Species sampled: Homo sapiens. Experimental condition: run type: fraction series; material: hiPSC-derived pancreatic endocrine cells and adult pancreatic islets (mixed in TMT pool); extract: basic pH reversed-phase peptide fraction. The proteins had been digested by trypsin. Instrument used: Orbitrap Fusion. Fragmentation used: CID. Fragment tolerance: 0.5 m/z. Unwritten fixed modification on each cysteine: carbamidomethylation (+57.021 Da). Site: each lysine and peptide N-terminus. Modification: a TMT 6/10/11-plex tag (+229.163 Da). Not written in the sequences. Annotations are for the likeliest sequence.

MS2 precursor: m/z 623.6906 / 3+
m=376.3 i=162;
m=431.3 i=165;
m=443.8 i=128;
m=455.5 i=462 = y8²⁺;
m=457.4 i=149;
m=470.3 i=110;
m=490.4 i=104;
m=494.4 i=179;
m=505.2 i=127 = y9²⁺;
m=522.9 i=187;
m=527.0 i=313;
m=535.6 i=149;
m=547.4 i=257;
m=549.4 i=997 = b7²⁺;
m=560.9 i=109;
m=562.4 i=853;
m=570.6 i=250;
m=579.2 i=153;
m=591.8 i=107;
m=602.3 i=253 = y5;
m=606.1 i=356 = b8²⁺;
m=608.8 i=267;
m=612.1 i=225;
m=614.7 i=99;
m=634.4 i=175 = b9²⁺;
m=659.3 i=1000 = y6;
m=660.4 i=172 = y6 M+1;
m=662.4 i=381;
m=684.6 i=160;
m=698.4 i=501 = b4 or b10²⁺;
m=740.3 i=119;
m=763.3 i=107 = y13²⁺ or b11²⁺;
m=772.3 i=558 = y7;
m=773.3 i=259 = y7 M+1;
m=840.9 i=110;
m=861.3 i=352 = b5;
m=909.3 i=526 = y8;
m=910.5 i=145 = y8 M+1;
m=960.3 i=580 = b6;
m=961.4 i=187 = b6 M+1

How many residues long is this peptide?
14 residues.

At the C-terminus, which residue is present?
R = arginine.

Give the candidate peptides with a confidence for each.
NLIQYVHLGQEGIR [99%]